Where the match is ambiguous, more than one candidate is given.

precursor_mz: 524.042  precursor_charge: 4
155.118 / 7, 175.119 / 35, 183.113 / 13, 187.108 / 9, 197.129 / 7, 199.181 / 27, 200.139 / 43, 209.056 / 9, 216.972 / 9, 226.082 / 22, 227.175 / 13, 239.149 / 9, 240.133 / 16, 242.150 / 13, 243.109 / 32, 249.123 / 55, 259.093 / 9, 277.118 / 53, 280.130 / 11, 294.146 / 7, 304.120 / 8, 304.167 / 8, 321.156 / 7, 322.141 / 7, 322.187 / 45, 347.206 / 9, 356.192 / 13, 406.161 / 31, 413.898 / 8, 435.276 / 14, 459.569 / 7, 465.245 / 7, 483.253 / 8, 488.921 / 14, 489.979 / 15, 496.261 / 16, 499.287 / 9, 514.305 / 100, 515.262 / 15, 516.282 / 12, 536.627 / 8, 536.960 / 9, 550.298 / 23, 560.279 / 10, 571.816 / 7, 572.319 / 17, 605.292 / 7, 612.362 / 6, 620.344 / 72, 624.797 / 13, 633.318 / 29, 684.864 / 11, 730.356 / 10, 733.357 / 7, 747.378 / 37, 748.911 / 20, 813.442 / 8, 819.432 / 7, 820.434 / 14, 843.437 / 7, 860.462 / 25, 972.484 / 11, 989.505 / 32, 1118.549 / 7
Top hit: NQLLQKEPDLRLENVQR
Confidence in the match: 99%
PTMs: none; Chemical formula: C89H153N29O29; Monoisotopic mass: 2092.1389 Da; Explained intensity: 31%; Backbone bonds with an ion: 9 of 16; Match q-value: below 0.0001; Observed mass: 2092.139 Da
Assignments:
- 175.12: y1
- 226.08: b2-NH3
- 243.11: b2
- 356.19: b3
- 413.90: y10^3
- 483.25: internal QKEP
- 499.29: internal LQKE
- 514.31: y8^2
- 516.28: y4
- 571.82: y9^2
- 620.34: y10^2
- 684.86: y11^2
- 748.91: y12^2

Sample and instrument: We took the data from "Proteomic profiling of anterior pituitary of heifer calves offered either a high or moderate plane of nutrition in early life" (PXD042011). Source species: Bos taurus. Experimental condition: material: anterior pituitary; time: 21 weeks of age. The digest was prepared with trypsin. Fragmentation was carried out by HCD, with Q Exactive HF as the instrument.